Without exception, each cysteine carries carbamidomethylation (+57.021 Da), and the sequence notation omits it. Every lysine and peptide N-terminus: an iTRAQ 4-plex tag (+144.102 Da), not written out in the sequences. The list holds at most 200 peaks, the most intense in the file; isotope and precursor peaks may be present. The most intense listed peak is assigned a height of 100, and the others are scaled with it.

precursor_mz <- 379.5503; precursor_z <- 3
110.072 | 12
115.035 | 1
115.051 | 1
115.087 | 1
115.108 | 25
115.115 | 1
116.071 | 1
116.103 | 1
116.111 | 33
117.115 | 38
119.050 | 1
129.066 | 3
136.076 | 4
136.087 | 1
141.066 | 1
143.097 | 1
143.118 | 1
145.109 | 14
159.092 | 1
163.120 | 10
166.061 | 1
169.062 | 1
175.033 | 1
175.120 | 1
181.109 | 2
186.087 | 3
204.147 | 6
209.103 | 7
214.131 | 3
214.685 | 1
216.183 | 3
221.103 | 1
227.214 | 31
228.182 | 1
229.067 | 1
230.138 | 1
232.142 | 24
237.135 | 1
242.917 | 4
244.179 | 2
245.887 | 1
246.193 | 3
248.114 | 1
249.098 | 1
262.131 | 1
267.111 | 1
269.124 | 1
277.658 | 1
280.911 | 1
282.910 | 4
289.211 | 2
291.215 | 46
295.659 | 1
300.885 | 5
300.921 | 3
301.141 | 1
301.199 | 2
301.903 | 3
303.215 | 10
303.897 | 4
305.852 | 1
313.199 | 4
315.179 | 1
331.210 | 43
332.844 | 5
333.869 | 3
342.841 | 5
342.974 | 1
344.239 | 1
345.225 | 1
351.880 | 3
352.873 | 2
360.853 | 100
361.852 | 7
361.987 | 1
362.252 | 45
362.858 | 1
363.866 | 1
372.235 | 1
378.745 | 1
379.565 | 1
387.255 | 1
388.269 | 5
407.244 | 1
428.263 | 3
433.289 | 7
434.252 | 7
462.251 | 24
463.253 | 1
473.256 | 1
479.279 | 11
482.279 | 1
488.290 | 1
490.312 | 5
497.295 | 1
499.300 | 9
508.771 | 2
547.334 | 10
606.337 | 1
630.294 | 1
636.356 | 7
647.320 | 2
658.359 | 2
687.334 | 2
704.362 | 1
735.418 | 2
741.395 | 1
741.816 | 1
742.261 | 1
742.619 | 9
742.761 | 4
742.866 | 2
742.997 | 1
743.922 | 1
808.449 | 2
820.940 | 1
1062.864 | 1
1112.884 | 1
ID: SVMQGGAAK
How sure: very strong
Chemical formula: C42[13C]6H85N13[15N]2O14S
Calculated monoisotopic mass: 1135.6263 Da
Precursor mass error: +2.4 ppm
Cleavages seen: 8 of 8
Observed mass: 1135.629 Da
What each peak is: 115.051 = int GG | 115.108 = tag reporter | 115.115 = tag reporter | 116.103 = tag reporter | 116.111 = tag reporter | 117.115 = tag reporter | 129.066 = int GA | 145.109 = tag ion | 186.087 = int QG | 204.147 = a1 | 232.142 = b1 | 291.215 = y1 | 303.215 = a2 | 313.199 = b2-H2O | 331.210 = b2 | 344.239 = y2-H2O | 345.225 = y2-NH3 | 362.252 = y2 | 433.289 = y3 | 434.252 = a3 | 462.251 = b3 | 463.253 = b3+i | 490.312 = y4 | 547.334 = y5 | 658.359 = y6-NH3

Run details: The sample originates from Neisseria gonorrhoeae. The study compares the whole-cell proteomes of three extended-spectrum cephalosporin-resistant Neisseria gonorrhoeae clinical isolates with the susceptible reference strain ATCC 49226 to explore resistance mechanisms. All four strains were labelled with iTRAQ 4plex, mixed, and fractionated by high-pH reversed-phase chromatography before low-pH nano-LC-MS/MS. Conditions of this sample: material: cells; medium: GC agar; time: 20 h growth; extract: whole-cell lysate, tryptic peptides; itraq channels: reference strain ATCC 49226 (114) and three cephalosporin-resistant clinical isolates (115, 116, 117). Enzyme: trypsin. Spectra were acquired on Q Exactive.